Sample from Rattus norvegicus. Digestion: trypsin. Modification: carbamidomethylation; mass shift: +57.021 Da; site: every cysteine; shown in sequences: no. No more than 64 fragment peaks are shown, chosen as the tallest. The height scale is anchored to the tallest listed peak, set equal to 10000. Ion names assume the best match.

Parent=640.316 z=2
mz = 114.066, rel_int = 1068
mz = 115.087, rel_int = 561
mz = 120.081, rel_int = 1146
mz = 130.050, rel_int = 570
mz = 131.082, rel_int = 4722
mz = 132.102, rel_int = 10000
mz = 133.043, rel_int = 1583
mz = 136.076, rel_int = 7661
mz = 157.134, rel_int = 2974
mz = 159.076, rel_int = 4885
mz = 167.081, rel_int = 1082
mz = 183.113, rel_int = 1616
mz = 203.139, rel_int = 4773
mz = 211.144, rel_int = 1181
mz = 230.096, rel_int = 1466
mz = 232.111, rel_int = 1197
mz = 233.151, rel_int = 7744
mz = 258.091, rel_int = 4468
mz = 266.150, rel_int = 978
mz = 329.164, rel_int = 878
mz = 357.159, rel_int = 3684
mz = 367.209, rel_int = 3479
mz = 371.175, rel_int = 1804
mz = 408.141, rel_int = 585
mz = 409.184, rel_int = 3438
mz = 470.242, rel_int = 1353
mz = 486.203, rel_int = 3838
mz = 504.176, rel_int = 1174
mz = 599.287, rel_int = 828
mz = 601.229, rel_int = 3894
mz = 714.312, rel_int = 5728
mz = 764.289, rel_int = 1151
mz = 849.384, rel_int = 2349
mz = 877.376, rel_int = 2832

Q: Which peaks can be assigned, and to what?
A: y(1) +I = 132.102 | y(2) +A = 203.139 | b(2) +LP = 211.144 | b(3) +C = 371.175 | b(4) +V = 470.242 | b(5) +E = 599.287 | b(6) +D = 714.312 | b(7) +Y = 877.376 | a(7) = 849.384 | int. PCV = 357.159 | int. EDY = 408.141 | int. PCVE = 486.203 | int. CVED = 504.176 | int. PCVED = 601.229 | int. PCVEDY = 764.289 | imm(C(cam)) = 133.043 | imm(Y) = 136.076

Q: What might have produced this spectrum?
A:
1. LPCVEDYLSAI	0.99

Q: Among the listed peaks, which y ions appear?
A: y1 and y2.